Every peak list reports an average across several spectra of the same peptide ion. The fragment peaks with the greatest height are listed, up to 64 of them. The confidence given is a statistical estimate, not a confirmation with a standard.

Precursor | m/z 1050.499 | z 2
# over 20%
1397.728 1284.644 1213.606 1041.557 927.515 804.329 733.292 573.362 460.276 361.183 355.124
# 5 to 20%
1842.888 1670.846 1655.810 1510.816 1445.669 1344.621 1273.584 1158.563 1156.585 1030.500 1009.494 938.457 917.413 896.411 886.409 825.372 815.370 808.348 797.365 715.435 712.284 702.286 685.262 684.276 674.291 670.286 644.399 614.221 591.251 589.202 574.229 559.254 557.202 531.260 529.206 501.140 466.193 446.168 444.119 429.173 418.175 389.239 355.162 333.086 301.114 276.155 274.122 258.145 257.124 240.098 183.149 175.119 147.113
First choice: GAQN[Deamidated]GC[Carbamidomethyl]IIAGDN[Deamidated]PDAALALEK (65%); alternatively GAQ[Deamidated]N[Deamidated]GC[Carbamidomethyl]IIAGDNPDAALALEK (30%)
Localization is not certain.
Protein: Carbamoyl phosphate synthase small chain (carA, P0A6F1)
Fragment ions, assuming the first:
  147.11 y1
  240.10 b3-NH3
  257.12 b3
  258.15 y2-H2O
  276.16 y2
  301.11 internal QN[Deamidated]G
  333.09 internal N[Deamidated]GC[Carbamidomethyl]
  355.12 b4-NH3
  355.16 internal PDAA
  389.24 y3
  429.17 b5
  446.17 internal N[Deamidated]GC[Carbamidomethyl]I
  460.28 y4
  573.36 y5
  589.20 b6
  644.40 y6
  674.29 a7
  684.28 b7-H2O
  685.26 b7-NH3
  702.29 b7
  715.44 y7
  797.37 b8-H2O
  815.37 b8
  886.41 b9
  927.52 y9

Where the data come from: Sample source (organism): Escherichia coli. Fragmentation type: HCD.